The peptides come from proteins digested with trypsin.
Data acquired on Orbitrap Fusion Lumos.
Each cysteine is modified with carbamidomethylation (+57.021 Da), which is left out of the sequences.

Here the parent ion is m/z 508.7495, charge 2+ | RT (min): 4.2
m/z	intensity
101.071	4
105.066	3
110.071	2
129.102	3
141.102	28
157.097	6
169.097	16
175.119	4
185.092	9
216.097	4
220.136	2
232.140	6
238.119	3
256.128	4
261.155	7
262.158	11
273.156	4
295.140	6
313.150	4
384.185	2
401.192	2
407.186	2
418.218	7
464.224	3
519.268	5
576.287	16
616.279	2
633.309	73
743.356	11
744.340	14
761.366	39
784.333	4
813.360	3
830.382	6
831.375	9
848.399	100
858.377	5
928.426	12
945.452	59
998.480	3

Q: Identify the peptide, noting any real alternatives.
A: APSQGGTWGR
Est. probability: 99%

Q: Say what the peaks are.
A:
m/z 175.119: y(1)
m/z 232.140: y(2)
m/z 418.218: y(3)
m/z 519.268: y(4)
m/z 576.287: y(5)
m/z 633.309: y(6)
m/z 761.366: y(7)
m/z 848.399: y(8)
m/z 945.452: y(9)
m/z 169.097: b(2)
m/z 256.128: b(3)
m/z 384.185: b(4)
m/z 401.192: y(3)-NH3
m/z 616.279: y(6)-NH3
m/z 743.356: y(7)-H2O
m/z 744.340: y(7)-NH3
m/z 830.382: y(8)-H2O
m/z 831.375: y(8)-NH3
m/z 928.426: y(9)-NH3
m/z 464.224: y(9)-H2O++
m/z 238.119: b(3)-H2O
m/z 141.102: a(2)
m/z 157.097: internal PS-CO
m/z 185.092: internal PS
m/z 216.097: internal SQ
m/z 295.140: internal PSQ-H2O
m/z 313.150: internal PSQ
m/z 101.071: imm. Q